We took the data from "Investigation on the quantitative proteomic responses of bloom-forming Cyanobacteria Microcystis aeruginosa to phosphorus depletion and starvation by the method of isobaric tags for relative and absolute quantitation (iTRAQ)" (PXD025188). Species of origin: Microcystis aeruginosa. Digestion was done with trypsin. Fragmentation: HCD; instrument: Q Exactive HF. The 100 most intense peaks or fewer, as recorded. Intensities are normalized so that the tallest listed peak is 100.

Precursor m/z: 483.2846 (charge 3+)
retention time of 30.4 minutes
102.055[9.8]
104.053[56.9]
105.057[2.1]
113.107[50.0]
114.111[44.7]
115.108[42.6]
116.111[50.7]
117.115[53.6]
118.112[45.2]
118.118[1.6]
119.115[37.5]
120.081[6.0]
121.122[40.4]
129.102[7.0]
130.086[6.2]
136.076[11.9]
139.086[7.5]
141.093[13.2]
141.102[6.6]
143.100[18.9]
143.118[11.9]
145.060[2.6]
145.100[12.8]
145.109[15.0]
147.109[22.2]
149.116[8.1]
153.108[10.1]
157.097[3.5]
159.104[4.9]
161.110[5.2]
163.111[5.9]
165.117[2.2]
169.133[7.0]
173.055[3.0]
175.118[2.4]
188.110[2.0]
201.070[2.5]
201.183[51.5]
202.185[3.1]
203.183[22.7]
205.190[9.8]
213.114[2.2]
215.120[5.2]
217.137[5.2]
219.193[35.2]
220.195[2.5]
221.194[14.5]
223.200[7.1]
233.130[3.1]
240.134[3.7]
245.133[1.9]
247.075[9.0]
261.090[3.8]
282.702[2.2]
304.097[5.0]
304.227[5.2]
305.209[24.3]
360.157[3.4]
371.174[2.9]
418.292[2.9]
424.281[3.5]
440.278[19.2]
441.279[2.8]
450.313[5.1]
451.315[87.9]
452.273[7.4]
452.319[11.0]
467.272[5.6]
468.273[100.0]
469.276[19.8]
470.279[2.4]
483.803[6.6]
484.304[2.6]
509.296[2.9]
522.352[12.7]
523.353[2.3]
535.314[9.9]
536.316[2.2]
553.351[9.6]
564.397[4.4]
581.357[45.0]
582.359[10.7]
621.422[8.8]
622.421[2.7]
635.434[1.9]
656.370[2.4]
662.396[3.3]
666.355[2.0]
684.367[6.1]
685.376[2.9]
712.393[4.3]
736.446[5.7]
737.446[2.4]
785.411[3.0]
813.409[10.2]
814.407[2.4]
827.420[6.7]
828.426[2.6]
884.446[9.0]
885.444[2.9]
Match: (+304.21)-YLMDGLK(+304.21) (firm)
Modified residues: an iTRAQ 8-plex tag on the N-terminus and an iTRAQ 8-plex tag on K7 | Molecular formula: C52[13C]14H110N14[15N]2O17S | Bond coverage: 6 of 6 | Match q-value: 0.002 | Source protein: Beta sliding clamp (dnaN, B0JPW5) | Location: 337-343 | Protein's organism: Microcystis aeruginosa | Precursor neutral mass: 1446.832 Da | Residues the ladder does not order: none
Interpreted peaks:
104.053  immonium M
105.057  immonium M M+1
113.107  reporter ion
114.111  reporter ion
115.108  reporter ion
116.111  reporter ion
117.115  reporter ion
118.112  reporter ion
118.118  reporter ion
119.115  reporter ion
121.122  reporter ion
136.076  immonium Y
145.060  int. DG-CO
173.055  int. DG
247.075  int. MD
282.702  y2++
304.097  int. MDG
305.209  tag ion
360.157  int. LMD
440.278  a1
441.279  a1 M+1
451.315  y1
452.319  y1 M+1
468.273  b1
469.276  b1 M+1
470.279  b1 M+2
564.397  y2
581.357  b2
582.359  b2 M+1
621.422  y3
622.421  y3 M+1
712.393  b3
736.446  y4
737.446  y4 M+1
827.420  b4
828.426  b4 M+1
884.446  b5
885.444  b5 M+1